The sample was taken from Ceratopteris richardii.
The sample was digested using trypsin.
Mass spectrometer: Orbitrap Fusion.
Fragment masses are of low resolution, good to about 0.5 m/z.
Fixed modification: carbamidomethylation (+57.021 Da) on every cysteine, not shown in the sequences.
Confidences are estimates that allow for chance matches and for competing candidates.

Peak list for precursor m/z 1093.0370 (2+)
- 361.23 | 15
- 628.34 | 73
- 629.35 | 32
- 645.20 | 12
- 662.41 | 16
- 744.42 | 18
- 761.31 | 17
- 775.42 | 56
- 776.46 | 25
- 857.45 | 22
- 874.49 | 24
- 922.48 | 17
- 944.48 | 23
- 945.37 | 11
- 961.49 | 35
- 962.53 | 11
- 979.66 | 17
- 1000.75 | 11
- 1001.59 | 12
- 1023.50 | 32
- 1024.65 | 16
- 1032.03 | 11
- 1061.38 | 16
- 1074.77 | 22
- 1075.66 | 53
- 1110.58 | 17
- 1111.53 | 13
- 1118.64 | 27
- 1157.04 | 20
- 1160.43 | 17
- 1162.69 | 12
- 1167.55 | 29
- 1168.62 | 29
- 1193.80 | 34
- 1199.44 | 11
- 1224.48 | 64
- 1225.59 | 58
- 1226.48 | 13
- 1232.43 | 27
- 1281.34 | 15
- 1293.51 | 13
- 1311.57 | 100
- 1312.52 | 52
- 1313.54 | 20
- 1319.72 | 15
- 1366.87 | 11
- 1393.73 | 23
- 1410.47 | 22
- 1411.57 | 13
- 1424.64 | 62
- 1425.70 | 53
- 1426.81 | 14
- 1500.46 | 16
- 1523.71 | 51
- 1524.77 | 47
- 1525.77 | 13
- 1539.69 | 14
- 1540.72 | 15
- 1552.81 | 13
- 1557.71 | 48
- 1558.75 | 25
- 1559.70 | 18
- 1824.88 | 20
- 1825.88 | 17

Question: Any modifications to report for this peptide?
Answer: Affirmative: oxidation on M14.

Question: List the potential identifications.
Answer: DLYGNVVLSGGSTM(+15.99)FPGIADR
Match confidence: 0.99

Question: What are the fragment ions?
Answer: {"1311.57": "y13", "628.34": "y6", "1224.48": "y12", "1424.64": "y14", "1225.59": "y12 iso1", "775.42": "y7", "1075.66": "b11", "1425.70": "y14 iso1", "1312.52": "y13 iso1", "1523.71": "y15", "1557.71": "b15", "1524.77": "y15 iso1", "961.49": "b9", "1023.50": "y9", "629.35": "y6 iso1", "1167.55": "y11", "1558.75": "b15 iso1", "776.46": "y7 iso1", "874.49": "b8", "944.48": "b9-NH3", "857.45": "b8-NH3", "1824.88": "b18", "744.42": "b7-NH3", "1825.88": "b18 iso1", "922.48": "y8", "761.31": "b7", "1110.58": "y10", "1024.65": "y9 iso1", "662.41": "b6", "361.23": "y3", "1540.72": "b15-NH3", "1539.69": "b15-H2O", "1111.53": "y10 iso1", "645.20": "b6-NH3", "1162.69": "b12", "945.37": "b9-NH3 iso1", "962.53": "b9 iso1"}